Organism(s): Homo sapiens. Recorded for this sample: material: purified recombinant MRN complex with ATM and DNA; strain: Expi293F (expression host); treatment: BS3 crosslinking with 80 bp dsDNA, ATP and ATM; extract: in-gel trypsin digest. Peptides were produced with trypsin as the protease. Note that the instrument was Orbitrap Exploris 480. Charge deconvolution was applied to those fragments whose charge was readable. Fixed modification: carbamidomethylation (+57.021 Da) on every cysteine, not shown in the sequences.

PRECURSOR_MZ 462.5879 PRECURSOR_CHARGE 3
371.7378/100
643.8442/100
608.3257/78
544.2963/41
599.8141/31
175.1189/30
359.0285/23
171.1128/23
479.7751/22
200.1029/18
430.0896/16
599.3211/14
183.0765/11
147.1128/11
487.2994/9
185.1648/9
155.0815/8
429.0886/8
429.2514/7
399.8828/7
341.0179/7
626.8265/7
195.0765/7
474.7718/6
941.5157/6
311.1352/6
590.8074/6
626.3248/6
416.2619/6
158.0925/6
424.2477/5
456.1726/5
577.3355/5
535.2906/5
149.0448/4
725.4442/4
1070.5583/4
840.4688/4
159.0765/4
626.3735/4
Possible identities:
1. VAQETDVRAQIR - 99%
PTMs: none
Error: -0.3 ppm
Bond coverage: 9 of 11
Protein: DNA repair protein RAD50 (RAD50, Q92878)
Location: 72-83
Taxon: Homo sapiens
Matched peaks:
175.1189  y1
416.2619  y3
487.2994  y4
371.7378  y6++
429.2514  y7++
479.7751  y8++
544.2963  y9++
608.3257  y10++
643.8442  y11++
171.1128  b2
158.0925  y1-NH3
626.3735  y5-NH3
725.4442  y6-NH3
840.4688  y7-NH3
941.5157  y8-NH3
1070.5583  y9-NH3
535.2906  y9-H2O++
599.3211  y10-H2O++
599.8141  y10-NH3++
200.1029  internal AQ